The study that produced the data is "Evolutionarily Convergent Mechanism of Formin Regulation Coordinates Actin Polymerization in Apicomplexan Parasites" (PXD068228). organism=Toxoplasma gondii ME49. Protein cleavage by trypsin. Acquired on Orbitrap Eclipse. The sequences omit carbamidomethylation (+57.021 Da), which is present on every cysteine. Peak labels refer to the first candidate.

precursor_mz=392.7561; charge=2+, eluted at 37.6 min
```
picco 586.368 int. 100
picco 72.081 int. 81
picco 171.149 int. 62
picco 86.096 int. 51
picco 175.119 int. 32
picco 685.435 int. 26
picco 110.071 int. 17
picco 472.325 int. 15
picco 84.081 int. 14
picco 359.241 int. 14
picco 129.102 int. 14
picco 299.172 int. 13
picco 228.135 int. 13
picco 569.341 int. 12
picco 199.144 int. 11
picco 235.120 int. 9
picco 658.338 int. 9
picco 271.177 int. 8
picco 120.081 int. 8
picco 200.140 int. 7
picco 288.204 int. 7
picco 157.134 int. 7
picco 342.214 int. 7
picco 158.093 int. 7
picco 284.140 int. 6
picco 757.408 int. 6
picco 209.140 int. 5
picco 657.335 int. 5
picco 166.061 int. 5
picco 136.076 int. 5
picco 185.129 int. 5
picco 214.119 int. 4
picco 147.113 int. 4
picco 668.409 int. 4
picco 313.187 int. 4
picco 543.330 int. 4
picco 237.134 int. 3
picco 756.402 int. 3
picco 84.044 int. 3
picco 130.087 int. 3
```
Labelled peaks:
y1 175.12
y2 288.20
y3 359.24
y4 472.33
y5 586.37
y6 685.44
b2 199.14
b3 313.19
y1-NH3 158.09
y2-NH3 271.18
y3-NH3 342.21
y5-NH3 569.34
y6-NH3 668.41
a2 171.15
int. LA-CO 157.13
int. LA 185.13
int. NL-CO 200.14
int. VN 214.12
int. NL 228.14
int. NLA 299.17
imm(V) 72.08
imm(L/I) 86.10
Peptide: VVNLAIR
Confidence: very high
Calculated mass: 783.4967 Da | Bond coverage: 6 of 6 | Precursor neutral mass: 783.498 Da